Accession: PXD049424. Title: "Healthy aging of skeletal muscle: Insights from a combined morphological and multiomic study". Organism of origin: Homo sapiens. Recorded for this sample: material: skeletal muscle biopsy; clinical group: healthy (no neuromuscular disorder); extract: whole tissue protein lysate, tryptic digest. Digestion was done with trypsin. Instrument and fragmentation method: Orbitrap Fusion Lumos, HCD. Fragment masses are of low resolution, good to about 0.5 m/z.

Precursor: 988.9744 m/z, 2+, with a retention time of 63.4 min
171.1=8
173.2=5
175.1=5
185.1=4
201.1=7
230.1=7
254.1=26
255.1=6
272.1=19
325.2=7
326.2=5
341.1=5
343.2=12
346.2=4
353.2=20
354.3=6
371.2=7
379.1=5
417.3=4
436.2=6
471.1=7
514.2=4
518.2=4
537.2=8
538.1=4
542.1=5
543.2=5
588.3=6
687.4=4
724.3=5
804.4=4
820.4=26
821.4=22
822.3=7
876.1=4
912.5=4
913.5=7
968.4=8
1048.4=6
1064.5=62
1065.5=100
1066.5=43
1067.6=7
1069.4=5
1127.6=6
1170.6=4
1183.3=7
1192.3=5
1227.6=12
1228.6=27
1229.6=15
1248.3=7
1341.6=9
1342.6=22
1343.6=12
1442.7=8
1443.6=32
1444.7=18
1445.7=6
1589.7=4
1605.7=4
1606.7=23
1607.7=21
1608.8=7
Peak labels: y1 (175.1), y6 (724.3), y7 (821.4), y8 (968.4), y9 (1065.5), y10 (1228.6), y11 (1342.6), y12 (1443.6), y13 (1606.7), b2 (171.1), b3 (272.1), b4 (371.2), b8 (912.5), y9-NH3 (1048.4), y13-NH3 (1589.7), b3-H2O (254.1), b4-H2O (353.2), a4 (343.2), b4-H2O iso1 (354.3), y7 iso1 (822.3), y9 iso1 (1066.5), y10 iso1 (1229.6), y11 iso1 (1343.6), y12 iso1 (1444.7), y13 iso1 (1607.7)
Likeliest peptide: AVTVYTNYPFPGETFN[+0.9840]R
Probability correct: 45%
Observed mass: 1975.934 Da